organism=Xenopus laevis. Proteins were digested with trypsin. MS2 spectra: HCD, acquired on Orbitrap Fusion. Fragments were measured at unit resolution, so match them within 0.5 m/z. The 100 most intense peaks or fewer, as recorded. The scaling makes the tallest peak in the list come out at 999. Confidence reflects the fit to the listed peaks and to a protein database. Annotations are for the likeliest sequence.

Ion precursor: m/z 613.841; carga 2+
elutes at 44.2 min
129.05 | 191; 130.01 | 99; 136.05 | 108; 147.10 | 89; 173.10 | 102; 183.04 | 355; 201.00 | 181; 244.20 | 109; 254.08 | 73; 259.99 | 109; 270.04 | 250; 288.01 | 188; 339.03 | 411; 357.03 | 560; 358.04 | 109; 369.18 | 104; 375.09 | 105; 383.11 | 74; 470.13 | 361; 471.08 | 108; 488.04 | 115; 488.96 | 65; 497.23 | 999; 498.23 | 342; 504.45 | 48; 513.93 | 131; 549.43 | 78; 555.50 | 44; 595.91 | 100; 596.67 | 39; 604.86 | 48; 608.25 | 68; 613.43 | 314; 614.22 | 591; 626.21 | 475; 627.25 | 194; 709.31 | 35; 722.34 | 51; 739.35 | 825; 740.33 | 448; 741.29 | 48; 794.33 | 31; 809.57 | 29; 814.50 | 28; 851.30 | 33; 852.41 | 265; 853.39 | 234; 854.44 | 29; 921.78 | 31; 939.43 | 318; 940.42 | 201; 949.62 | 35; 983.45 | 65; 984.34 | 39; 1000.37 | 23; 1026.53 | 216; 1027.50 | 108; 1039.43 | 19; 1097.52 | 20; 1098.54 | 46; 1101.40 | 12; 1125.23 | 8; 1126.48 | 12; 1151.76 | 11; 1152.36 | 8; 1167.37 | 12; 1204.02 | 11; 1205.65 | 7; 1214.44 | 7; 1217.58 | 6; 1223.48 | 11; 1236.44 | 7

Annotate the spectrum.
129.05 -> y1-H2O; 147.10 -> y1; 173.10 -> a2; 183.04 -> b2-H2O; 201.00 -> b2; 244.20 -> y2; 259.99 -> a3; 270.04 -> b3-H2O; 288.01 -> b3; 357.03 -> b4-H2O; 358.04 -> b4-H2O isotope; 375.09 -> b4; 383.11 -> y3-NH3; 470.13 -> b5-H2O or y8²⁺; 488.04 -> b5; 497.23 -> y4; 498.23 -> y4 isotope; 513.93 -> y9²⁺; 549.43 -> y10²⁺; 604.86 -> p-H2O²⁺; 608.25 -> y5-H2O; 626.21 -> y5; 627.25 -> y5 isotope; 722.34 -> y6-NH3; 739.35 -> y6; 740.33 -> y6 isotope; 852.41 -> y7; 939.43 -> y8; 940.42 -> y8 isotope; 983.45 -> b9; 984.34 -> b9 isotope; 1026.53 -> y9; 1027.50 -> y9 isotope

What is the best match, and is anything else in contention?
* (+42.01)-SASSLLEPRPK (secure, 99%)